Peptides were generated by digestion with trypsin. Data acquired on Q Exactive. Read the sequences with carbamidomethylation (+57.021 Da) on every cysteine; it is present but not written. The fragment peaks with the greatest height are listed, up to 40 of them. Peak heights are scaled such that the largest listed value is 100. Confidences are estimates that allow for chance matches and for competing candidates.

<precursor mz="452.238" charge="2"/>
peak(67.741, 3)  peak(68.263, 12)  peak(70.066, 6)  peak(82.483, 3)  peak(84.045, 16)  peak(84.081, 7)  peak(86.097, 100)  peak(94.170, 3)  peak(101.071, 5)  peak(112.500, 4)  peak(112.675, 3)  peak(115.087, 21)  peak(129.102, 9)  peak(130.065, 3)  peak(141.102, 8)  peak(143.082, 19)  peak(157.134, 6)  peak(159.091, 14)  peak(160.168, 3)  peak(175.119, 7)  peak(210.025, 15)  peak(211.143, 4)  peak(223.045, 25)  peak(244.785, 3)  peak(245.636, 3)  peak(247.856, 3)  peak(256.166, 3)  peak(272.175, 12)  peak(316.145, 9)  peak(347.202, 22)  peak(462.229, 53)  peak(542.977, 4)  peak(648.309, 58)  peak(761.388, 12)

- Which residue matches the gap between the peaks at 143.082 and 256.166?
  The difference is 113.084, which corresponds to leucine or isoleucine (L/I), residue mass 113.084.

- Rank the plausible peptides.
  AALWDATR 0.98

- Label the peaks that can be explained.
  {"86.10": "Imm-L/I", "648.31": "y(5)", "462.23": "y(4)", "347.20": "y(3)", "115.09": "a(2)", "143.08": "b(2)", "159.09": "Imm-W", "761.39": "y(6)", "316.15": "y(5)-NH3 2+", "175.12": "y(1)", "256.17": "b(3)"}